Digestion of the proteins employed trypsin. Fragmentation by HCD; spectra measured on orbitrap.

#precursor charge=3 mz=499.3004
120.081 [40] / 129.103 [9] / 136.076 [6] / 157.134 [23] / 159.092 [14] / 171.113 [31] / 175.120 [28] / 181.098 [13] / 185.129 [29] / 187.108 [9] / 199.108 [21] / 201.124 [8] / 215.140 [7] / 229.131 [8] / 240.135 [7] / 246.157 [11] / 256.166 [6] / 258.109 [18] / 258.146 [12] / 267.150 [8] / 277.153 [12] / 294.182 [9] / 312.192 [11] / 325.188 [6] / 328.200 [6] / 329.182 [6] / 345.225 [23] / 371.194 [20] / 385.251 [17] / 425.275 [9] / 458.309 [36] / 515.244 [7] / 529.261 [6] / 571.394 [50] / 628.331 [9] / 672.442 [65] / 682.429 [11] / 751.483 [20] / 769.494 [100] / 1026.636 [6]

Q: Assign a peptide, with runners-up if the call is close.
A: LAADVTGVPTLLVAR
Conf.: confident, 99%

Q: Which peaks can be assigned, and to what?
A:
mz,ion
175.120,y1
246.157,y2
345.225,y3
458.309,y4
571.394,y5
672.442,y6
769.494,y7
385.251,y7++
1026.636,y10
185.129,b2
256.166,b3
371.194,b4
628.331,b7
229.131,y2-NH3
328.200,y3-NH3
751.483,y7-H2O
157.134,a2
171.113,internal VA
181.098,internal PT-H2O
199.108,internal PT
201.124,internal VT
215.140,internal TL
240.135,internal VTG-H2O
258.109,internal AAD
258.146,internal VTG
294.182,internal PTL-H2O
312.192,internal PTL
425.275,internal PTLL

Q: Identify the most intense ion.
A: m/z 769.494 = y7; the last 7 residues (PTLLVAR), charge 1+.

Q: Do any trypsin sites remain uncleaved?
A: It has none.

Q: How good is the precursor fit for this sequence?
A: The theoretical m/z is 499.2996, which gives an error of +1.6 ppm.

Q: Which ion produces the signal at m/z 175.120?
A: m/z 175.120 corresponds to y1, i.e. the last residue (R), charge 1+.